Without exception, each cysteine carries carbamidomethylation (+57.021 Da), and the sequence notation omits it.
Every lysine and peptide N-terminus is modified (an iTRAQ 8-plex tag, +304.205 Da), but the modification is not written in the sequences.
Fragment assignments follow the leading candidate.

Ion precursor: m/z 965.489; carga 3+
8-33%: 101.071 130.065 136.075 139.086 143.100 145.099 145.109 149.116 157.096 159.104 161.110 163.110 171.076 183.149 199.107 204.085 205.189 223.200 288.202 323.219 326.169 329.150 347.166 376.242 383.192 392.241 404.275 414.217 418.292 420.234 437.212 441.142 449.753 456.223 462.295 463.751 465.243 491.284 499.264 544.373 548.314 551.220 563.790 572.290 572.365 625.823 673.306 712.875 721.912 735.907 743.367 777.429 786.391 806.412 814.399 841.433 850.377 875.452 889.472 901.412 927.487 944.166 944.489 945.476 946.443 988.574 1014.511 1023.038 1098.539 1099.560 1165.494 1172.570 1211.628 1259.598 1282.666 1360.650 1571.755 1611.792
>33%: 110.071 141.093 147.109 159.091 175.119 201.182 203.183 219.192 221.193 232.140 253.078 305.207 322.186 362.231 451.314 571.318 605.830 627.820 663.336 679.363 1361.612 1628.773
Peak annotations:
101.071 immonium Q
110.071 immonium H
159.091 immonium W
175.119 y1
288.202 y2
392.241 b1
414.217 b5²⁺
463.751 b6²⁺
499.264 b7²⁺
563.790 b8²⁺
571.318 y5
627.820 b9²⁺
663.336 b10²⁺
712.875 b11²⁺
743.367 y7
814.399 y8
841.433 b13²⁺
875.452 y17-H2O²⁺
889.472 b14-NH3²⁺
927.487 y9
Leading candidate: SPHSNVAEQAVWALGN(deam)IAGDGPELR at M+1 (75%); else SPHSNVAEQ(deam)AVWALGNIAGDGPELR at M+1 (5%); else other (20%)

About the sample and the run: The specimen is from Penaeus vannamei. Conditions of this sample: material: hepatopancreas; treatment: white spot syndrome virus infection; time: 12 h post infection. For digestion, trypsin was used. Data were collected on Q Exactive HF.